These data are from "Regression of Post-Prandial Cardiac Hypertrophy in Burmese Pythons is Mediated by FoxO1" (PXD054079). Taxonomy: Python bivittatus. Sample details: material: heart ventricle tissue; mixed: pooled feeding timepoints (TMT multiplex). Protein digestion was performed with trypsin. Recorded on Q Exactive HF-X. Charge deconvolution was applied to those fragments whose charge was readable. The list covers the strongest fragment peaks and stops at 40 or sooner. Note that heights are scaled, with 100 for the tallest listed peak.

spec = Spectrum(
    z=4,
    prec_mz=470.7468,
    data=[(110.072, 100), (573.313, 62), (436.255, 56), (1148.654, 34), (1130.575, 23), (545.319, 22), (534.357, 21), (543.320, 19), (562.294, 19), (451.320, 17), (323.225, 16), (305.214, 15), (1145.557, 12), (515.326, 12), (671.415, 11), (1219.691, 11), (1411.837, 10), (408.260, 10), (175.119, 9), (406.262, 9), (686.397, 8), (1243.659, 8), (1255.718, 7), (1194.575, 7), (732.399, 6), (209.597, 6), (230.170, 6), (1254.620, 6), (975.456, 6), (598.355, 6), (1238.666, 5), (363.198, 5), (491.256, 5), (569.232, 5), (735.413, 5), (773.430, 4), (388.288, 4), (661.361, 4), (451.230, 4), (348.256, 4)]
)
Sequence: (+304.21)-MHISEQDHM(+15.99)K(+304.21)
Certainty: confident, 99%
Molecular formula: C67[13C]14H132N18[15N]4O24S2
Precursor error: +0.2 ppm
Matched intensity: 65%
Bonds covered: 7 of 9
Taxon: Python bivittatus
Measured neutral mass: 1878.958 Da
Residues whose order the peaks leave open: E5-D7
Ion assignments: {"y1": 451.320, "y2": 598.355, "y3": 735.413, "y7": 1194.575, "b1": 436.255, "b2": 573.313, "b3": 686.397, "b4": 773.430, "b7": 1145.557, "y2-CH4SO": 534.357, "y3-CH4SO": 671.415, "y7-CH4SO": 1130.575, "y8-CH4SO": 1243.659, "a1": 408.260, "a2": 545.319, "immonium H": 110.072, "tag ion": 305.214}